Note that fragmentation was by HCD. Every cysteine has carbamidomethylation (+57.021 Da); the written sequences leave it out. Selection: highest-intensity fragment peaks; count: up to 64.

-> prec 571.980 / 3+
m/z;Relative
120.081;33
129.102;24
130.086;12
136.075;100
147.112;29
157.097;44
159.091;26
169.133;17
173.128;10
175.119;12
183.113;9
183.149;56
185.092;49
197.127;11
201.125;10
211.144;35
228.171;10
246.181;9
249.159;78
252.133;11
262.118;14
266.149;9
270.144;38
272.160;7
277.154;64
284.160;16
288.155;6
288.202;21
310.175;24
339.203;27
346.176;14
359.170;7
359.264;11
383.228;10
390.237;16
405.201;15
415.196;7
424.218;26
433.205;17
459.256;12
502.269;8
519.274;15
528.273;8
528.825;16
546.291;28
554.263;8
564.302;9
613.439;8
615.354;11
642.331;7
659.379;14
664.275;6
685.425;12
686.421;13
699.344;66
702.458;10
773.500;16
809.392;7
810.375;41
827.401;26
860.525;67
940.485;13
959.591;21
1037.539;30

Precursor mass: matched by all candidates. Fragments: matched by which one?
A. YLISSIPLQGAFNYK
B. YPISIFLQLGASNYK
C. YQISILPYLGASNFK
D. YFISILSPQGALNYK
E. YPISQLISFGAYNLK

YLISSIPLQGAFNYK, listed as A. Per candidate, the matched b and y ions number 11 for A, 3 for B, 1 for C, 3 for D and 1 for E.

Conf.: very strong
Annotation:
m/z 120.081: F immonium
m/z 129.102: y1-H2O
m/z 130.086: y1-NH3
m/z 136.075: Y immonium
m/z 147.112: y1
m/z 183.149: int IP-CO
m/z 211.144: int IP
m/z 249.159: a2
m/z 262.118: int FN
m/z 270.144: int ISS-H2O
m/z 277.154: b2
m/z 288.155: int ISS
m/z 310.175: y2
m/z 339.203: int PLQ
m/z 390.237: b3
m/z 424.218: y3
m/z 459.256: b4-H2O
m/z 519.274: y9(2+)
m/z 546.291: b5-H2O
m/z 554.263: y4-NH3
m/z 564.302: b5
m/z 659.379: b6-H2O
m/z 699.344: y6
m/z 810.375: y7-NH3
m/z 827.401: y7
m/z 940.485: y8
m/z 1037.539: y9